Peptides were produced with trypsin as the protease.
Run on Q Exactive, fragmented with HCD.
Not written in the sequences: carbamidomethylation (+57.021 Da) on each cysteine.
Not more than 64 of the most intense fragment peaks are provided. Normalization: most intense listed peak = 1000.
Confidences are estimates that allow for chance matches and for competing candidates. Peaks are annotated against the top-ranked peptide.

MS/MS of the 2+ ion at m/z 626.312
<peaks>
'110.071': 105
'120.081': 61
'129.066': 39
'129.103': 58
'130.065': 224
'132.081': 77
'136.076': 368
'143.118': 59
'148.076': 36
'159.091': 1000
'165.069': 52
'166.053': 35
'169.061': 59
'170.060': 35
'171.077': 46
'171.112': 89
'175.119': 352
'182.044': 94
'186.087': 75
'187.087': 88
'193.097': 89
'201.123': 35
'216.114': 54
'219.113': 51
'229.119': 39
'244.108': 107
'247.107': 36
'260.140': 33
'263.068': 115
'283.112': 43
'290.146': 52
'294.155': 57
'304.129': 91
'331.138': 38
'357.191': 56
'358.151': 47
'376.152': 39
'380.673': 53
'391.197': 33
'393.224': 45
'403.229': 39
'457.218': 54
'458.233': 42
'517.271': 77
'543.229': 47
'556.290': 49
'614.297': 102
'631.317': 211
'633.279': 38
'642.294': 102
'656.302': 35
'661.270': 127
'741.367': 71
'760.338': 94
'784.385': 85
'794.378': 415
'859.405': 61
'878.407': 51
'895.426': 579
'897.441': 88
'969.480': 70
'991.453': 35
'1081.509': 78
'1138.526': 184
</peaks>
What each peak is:
  136.08 immonium Y
  143.12 a2
  159.09 immonium W
  171.11 b2
  175.12 y1
  201.12 LD-CO internal
  216.11 GW-CO internal
  229.12 LD internal
  244.11 GW internal
  290.15 y2
  357.19 b3
  403.23 y3
  517.27 y4
  631.32 y5
  794.38 y6
  878.41 y7-NH3
  895.43 y7
  1081.51 y8
  1138.53 y9
Likeliest peptide: LGWTYNNLDR
Match probability: 0.99
Modified residues: none; Cleavages seen: 9 of 9; Precursor neutral mass: 1250.609 Da; Termini: one end was not made by the enzyme